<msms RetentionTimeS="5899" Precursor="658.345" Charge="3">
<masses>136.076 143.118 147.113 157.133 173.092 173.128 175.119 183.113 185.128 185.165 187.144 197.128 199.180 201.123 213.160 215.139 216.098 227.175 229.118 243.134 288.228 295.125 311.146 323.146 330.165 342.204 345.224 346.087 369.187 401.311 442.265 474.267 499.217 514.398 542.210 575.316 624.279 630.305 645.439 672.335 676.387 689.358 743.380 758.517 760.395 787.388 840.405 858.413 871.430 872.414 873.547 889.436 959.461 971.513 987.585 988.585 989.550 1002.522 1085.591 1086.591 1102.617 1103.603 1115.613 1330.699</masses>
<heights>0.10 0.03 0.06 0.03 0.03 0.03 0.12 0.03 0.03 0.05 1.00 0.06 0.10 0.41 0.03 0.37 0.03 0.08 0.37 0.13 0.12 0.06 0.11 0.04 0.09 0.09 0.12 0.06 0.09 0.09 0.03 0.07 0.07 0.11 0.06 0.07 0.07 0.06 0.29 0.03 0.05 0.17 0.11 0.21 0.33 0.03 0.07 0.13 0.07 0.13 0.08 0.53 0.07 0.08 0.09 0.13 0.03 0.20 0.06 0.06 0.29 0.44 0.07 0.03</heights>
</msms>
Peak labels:
175.119	y1
345.224	y3
474.267	y4
575.316	y5
689.358	y6
760.395	y7
889.436	y8
1002.522	y9
1115.613	y10
1330.699	y13
229.118	b2
342.204	b3
787.388	b8
858.413	b9
971.513	b10
672.335	y6-17
871.430	y8-18
872.414	y8-17
840.405	b9-18
201.123	a2
216.098	int SGA
Candidate peptides:
#1 DLIEATSGALIEANTEGIR | high
Modified residues: none; Chemical formula: C83H141N23O32; Intensity explained: 38%; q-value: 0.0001; Protein: Kelch repeat-containing protein (GL50803_0015054, A8BQU3); Position in protein: 819-837; Protein's organism: Giardia intestinalis; Neutral mass: 1972.013 Da

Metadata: Source organism: Giardia lamblia ATCC 50803. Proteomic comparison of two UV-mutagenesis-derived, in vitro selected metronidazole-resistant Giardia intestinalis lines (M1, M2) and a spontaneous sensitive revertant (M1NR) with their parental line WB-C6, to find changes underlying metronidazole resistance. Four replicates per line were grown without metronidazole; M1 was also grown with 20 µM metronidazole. Recorded for this sample: material: trophozoite cells; medium: TYI-S-33; strain: WB-C6; genotype: parental, metronidazole sensitive. Proteins were digested with trypsin. Measured on Q Exactive Plus (HCD).